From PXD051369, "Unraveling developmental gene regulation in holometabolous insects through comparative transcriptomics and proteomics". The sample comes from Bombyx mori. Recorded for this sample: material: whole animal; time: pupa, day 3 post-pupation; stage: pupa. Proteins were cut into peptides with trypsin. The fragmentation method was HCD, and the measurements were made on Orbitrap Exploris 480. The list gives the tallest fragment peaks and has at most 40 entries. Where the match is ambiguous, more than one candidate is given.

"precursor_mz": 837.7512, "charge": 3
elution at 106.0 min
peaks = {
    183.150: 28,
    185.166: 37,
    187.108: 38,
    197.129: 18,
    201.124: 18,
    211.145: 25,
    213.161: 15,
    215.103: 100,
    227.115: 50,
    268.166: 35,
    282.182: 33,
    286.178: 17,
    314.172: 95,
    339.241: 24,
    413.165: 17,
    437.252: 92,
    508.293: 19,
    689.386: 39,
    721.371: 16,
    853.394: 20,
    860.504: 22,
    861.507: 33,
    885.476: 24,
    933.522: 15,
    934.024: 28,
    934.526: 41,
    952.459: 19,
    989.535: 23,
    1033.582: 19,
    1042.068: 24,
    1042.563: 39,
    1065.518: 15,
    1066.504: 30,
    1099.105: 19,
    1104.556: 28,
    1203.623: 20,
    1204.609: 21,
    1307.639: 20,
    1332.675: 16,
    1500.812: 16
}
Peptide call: unknown
Measured neutral mass: 2510.232 Da